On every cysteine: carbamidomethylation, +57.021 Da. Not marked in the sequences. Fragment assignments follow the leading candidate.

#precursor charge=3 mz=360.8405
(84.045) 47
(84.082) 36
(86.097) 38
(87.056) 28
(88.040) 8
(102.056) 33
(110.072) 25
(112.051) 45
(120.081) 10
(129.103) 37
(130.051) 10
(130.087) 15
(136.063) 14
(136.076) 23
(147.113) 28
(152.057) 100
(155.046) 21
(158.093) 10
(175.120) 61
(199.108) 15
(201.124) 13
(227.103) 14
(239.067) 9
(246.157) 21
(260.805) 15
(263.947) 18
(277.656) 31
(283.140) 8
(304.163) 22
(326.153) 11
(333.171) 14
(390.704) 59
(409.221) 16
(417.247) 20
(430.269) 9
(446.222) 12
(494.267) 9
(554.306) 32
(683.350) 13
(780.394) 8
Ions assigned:
- y1 +R, 175.120
- y2 +E, 304.163
- y3 +I, 417.247
- y4 +H, 554.306
- y4^2, 277.656
- y5 +E, 683.350
- y6 +P, 780.394
- y6^2, 390.704
- y6^3, 260.805
- y1-NH3, 158.093
- y5-H2O^2, 333.171
- y7-H2O^2, 446.222
- b2-NH3, 155.046
- a1, 87.056
- EP-CO internal, 199.108
- EP internal, 227.103
- imm(E-H2O), 84.045
- imm(L/I), 86.097
- imm(E), 102.056
- imm(H), 110.072
Best hit: NGEPEHIER (prob. 99%)
PTMs: none | Chemical formula: C44H69N15O17 | Calculated mass: 1079.4996 Da | Explained intensity: 54% | Bonds covered: 6 of 8 | Protein match: Delta(14)-sterol reductase LBR (LBR, Q14739) | Location: 133-141 | Peptide ends: one end was not made by the enzyme

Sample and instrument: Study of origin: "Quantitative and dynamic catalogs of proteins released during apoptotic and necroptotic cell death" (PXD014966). Organism: Homo sapiens. The protease here was trypsin. The technique used to fragment the peptides was HCD.